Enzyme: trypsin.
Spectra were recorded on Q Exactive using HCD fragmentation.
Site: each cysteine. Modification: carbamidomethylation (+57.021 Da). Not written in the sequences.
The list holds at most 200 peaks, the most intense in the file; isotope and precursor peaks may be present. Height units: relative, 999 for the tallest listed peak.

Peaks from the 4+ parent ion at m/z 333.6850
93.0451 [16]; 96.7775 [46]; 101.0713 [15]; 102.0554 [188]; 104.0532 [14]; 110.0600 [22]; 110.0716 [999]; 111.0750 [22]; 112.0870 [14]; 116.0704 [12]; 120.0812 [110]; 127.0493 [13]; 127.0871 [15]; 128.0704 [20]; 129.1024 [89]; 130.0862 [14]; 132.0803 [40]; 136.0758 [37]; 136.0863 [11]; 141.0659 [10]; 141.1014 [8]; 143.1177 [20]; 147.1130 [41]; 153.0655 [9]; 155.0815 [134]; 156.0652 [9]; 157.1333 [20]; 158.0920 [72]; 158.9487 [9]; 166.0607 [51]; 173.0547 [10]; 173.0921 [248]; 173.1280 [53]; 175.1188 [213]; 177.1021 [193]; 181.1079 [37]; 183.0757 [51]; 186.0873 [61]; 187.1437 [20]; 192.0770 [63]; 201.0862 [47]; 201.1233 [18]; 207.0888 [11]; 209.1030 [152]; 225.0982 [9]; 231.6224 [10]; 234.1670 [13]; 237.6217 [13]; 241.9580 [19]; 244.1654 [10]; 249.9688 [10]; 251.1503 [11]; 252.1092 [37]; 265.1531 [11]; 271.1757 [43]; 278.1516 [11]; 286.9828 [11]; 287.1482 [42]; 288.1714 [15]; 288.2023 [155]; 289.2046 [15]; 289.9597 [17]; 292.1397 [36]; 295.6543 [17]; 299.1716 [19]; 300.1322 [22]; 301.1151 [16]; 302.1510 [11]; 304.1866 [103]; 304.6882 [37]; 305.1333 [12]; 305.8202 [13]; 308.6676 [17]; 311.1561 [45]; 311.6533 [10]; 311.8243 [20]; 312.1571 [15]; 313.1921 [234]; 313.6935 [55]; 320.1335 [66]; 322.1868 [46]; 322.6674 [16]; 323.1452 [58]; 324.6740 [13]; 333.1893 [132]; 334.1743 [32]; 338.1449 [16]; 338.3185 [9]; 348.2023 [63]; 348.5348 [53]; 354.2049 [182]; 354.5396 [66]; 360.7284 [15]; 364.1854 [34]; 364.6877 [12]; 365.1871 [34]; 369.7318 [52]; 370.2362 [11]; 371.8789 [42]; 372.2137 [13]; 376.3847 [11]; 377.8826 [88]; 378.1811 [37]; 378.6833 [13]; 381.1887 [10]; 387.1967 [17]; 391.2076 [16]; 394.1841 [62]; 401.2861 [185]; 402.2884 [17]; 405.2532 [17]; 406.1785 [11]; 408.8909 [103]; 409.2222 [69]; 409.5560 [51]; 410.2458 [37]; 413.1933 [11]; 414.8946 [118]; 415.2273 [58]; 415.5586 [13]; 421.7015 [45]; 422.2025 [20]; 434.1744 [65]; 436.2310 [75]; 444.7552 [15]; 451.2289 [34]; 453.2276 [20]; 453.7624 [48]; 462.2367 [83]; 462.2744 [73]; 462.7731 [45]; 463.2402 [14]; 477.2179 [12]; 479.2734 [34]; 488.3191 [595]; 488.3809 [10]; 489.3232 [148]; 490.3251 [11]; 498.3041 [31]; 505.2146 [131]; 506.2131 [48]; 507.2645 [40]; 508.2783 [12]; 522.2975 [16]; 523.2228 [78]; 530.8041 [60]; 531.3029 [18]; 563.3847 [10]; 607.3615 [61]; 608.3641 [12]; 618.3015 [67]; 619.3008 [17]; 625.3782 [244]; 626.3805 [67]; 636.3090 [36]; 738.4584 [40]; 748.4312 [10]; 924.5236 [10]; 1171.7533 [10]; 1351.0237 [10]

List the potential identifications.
{"AEAHNAIHSLIR": 0.99}

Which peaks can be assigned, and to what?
{"175.12": "y1 +R", "288.20": "y2 +I", "401.29": "y3 +L", "488.32": "y4 +S", "625.38": "y5 +H", "313.19": "y5^2+", "738.46": "y6 +I", "369.73": "y6^2+", "405.25": "y7^2+ +A", "462.27": "y8^2+ +N", "530.80": "y9^2+ +H", "354.20": "y9^3+", "377.88": "y10^3+ +A", "201.09": "b2 +AE", "523.22": "b5 +AHN", "158.09": "y1-NH3", "271.18": "y2-NH3", "607.36": "y5-H2O", "304.19": "y5-H2O^2+", "360.73": "y6-H2O^2+", "453.76": "y8-NH3^2+", "183.08": "b2-H2O", "505.21": "b5-H2O", "173.09": "a2", "173.13": "internal SL-CO", "181.11": "internal AH-CO", "186.09": "internal NA", "201.12": "internal SL", "207.09": "internal HS-H2O", "209.10": "internal AH", "225.10": "internal HS", "251.15": "internal IH", "252.11": "internal HN", "299.17": "internal NAI", "320.13": "internal EAH-H2O", "322.19": "internal AIH", "323.15": "internal AHN", "338.14": "internal EAH", "394.18": "internal AHNA", "409.22": "internal AIHS", "436.23": "internal HNAI", "102.06": "immonium E", "110.07": "immonium H", "112.09": "immonium R-NH3", "111.08": "immonium H 13C", "289.20": "y2 13C", "304.69": "y5-H2O^2+ 13C", "313.69": "y5^2+ 13C", "354.54": "y9^3+ 13C", "370.24": "y6^2+ 13C", "402.29": "y3 13C", "462.77": "y8^2+ 13C", "489.32": "y4 13C", "490.33": "y4 13C2", "506.21": "b5-H2O 13C", "531.30": "y9^2+ 13C", "608.36": "y5-H2O 13C", "626.38": "y5 13C"}

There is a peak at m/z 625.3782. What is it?
The annotation at m/z 625.3782 is y5, which stands for the last 5 residues (HSLIR), charge 1+.

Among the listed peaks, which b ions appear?
b2 and b5.